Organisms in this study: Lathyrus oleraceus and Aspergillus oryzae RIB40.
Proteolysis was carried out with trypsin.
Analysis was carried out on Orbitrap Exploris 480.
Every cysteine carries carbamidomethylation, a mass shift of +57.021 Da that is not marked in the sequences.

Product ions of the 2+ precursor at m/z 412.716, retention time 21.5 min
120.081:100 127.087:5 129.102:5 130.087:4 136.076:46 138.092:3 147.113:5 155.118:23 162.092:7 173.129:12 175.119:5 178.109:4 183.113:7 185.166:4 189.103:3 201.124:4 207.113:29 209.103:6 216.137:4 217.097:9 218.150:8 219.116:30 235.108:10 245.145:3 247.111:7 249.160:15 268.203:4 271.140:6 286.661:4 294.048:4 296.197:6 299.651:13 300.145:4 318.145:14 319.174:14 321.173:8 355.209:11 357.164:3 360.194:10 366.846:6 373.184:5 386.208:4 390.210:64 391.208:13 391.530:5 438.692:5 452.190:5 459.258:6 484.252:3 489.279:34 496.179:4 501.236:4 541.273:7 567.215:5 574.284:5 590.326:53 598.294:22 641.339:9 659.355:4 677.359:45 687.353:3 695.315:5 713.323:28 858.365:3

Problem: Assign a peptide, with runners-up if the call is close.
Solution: FSTVAGSR
Posterior probability: 0.99

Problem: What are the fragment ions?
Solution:
120.081	immonium F
390.210	y4
590.326	y6
677.359	y7
489.279	y5
207.113	a2
319.174	y3
318.145	b3-H2O
173.129	TV-CO internal
235.108	b2
217.097	b2-H2O
183.113	TV-H2O internal
373.184	y4-NH3
175.119	y1
286.661	y6-H2O++
659.355	y7-H2O
201.124	TV internal
245.145	y5++
Probably co-isolated: M(+15.99)VLYDGGEHAK (3+), giving y1 147.113, y2 218.150, b2 247.111, y3 355.209, b3 360.194, y4 484.252, y5 541.273, y6 598.294, y7 713.323